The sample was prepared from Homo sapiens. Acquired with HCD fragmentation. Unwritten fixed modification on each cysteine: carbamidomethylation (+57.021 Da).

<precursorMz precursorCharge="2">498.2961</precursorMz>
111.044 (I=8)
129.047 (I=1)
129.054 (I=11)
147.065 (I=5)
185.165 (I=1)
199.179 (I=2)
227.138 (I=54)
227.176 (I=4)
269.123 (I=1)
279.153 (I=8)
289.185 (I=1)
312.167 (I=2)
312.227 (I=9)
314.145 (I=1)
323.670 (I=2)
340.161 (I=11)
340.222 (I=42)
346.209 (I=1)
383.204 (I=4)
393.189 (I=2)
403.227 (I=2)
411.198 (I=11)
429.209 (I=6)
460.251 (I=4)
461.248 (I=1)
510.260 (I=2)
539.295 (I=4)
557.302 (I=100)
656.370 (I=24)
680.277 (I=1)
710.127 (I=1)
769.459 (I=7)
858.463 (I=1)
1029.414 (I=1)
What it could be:
1. (ac)-ALLVPGGGAAK (secure, 99%)
Modifications: acetylation on the N-terminus
Formula: C45H78N12O13
Monoisotopic mass: 994.5811 Da
Precursor error: -3.5 ppm
Intensity explained: 84%
Bonds covered: 7 of 10
From protein: Stromal cell-derived factor 2-like protein 1 (SDF2L1, Q9HCN8)
Position in protein: 20-30
Protein's organism: Homo sapiens
Neutral mass: 994.578 Da
Stretches of unproven order: A1-L2, A9-K11
Annotation:
199.179 → internal LL-CO
227.138 → b2
227.176 → internal LL
269.123 → internal PGGG
279.153 → y7^2
289.185 → y3
312.227 → a3
340.161 → internal PGGGA
340.222 → b3
346.209 → y4
403.227 → y5
411.198 → internal PGGGAA
460.251 → y6
557.302 → y7
656.370 → y8
769.459 → y9